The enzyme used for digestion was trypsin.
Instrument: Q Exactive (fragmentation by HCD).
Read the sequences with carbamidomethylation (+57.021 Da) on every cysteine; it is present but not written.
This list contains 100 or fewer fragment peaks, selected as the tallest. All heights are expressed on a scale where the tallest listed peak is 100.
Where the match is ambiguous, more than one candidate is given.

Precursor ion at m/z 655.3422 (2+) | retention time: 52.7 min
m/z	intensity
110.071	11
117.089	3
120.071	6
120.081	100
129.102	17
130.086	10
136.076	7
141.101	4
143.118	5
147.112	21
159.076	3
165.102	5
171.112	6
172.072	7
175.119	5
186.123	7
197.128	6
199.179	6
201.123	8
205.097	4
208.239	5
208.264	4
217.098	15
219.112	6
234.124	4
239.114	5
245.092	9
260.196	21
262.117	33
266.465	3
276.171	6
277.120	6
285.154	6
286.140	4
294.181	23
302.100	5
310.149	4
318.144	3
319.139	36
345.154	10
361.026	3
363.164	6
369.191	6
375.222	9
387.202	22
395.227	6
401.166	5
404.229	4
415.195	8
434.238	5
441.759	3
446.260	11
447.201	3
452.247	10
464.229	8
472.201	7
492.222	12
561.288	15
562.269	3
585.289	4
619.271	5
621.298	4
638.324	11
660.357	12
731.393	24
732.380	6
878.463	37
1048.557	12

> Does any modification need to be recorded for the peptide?
No modifications to list.

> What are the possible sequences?
FNGLFAVDADLK
Reliability: 0.99

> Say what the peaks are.
  147.112 y(1)
  260.196 y(2)
  375.222 y(3)
  446.260 y(4)
  561.288 y(5)
  660.357 y(6)
  731.393 y(7)
  878.463 y(8)
  1048.557 y(10)
  262.117 b(2)
  319.139 b(3)
  129.102 y(1)-18
  130.086 y(1)-17
  245.092 b(2)-17
  415.195 b(4)-17
  562.269 b(5)-17
  732.380 b(7)-17
  234.124 a(2)
  143.118 GL-28 internal
  171.112 GL internal
  172.072 NG internal
  219.112 FA internal
  285.154 NGL internal
  286.140 AVD internal
  302.100 DAD internal
  401.166 VDAD internal
  120.081 imm(F)

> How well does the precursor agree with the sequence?
Theoretical m/z = 655.3430, thus error = -1.2 ppm.

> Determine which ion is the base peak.
Peak at m/z 120.081, assigned imm(F): the immonium ion of phenylalanine.

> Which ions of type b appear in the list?
b2 and b3.

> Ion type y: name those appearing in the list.
y1, y2, y3, y4, y5, y6, y7, y8 and y10.